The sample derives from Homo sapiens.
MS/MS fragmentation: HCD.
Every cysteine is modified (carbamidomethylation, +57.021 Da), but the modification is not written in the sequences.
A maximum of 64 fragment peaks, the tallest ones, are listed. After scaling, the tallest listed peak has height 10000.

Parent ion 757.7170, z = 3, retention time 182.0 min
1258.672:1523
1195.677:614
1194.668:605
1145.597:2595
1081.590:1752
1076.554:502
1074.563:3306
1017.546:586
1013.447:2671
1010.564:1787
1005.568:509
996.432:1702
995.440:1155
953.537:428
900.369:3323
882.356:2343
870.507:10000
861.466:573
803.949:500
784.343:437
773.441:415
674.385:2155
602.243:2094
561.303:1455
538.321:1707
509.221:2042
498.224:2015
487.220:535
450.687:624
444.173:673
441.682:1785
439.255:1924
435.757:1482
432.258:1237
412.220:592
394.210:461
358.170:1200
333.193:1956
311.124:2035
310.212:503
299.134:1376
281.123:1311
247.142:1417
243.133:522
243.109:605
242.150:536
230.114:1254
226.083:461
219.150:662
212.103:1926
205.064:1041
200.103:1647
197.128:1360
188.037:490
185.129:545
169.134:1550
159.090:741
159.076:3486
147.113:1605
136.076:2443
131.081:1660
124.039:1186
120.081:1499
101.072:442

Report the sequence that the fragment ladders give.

The precursor, m/z 757.7170 with charge state 3+, has neutral mass 2270.129 Da.

From the C-terminus, the y series, with water plus one proton (19.018) as its origin:
y1 147.113: +128.095 = K
y2 333.193: +186.080 = W
y3 432.258: +99.065 = V
y4 561.303: +129.045 = E
y5 674.385: +113.082 = L/I
y6 773.441: +99.056 = V
y7 870.507: +97.066 = P
y8 1017.546: +147.039 = M(+15.99)
y9 1074.563: +57.017 = G
y10 1145.597: +71.034 = A
y11 1258.672: +113.075 = L/I
Delta (MH+ - last y): 1012.46 = an unresolved gap

From a start of one proton (1.007), the b ions read from the N-terminal end:
b2 159.076: +158.069 = a gap, perhaps A + S, or G + T
b3 230.114: +71.038 = A
b4 358.170: +128.056 = Q
b5 487.220: +129.050 = E
b6 602.243: +115.023 = D
b 900.369: +298.126 = an unresolved gap
b 1013.447: +113.078 = L/I

These singly charged ions give only part of the sequence: <gap 158.069>AQED<gap 298.126>LLAGM(+15.99)PVLEVWK. I and L are not distinguished.

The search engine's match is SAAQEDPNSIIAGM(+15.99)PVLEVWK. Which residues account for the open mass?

158.069: SA, 158.069 by calculation
298.126: PNS, 298.128 by calculation
Its calculated mass is 2270.125 Da, and the precursor gives 2270.129.

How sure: very high
Peak identities:
y7 870.507
b2 159.076
b9 900.369
y9 1074.563
b10 1013.447
y10 1145.597
b9-H2O 882.356
y5 674.385
b6 602.243
y2 333.193
b3-H2O 212.103
PVLE internal 439.255
y9-CH4SO 1010.564
PVLEV internal 538.321
b10-NH3 996.432
a2 131.081
AQ internal 200.103
y1 147.113
PV-CO internal 169.134
y11 1258.672
y7^2 435.757
y4 561.303
PNS internal 299.134
PV internal 197.128
PNS-H2O internal 281.123
b3 230.114
y3 432.258
b4 358.170
b10-H2O 995.440
GM(+15.99) internal 205.064
W immonium 159.090
AQED internal 444.173
PNSI internal 412.220
y8 1017.546
IA internal 185.129
IAG internal 242.150
b5 487.220
LE internal 243.133
PVL internal 310.212
Q immonium 101.072
y6 773.441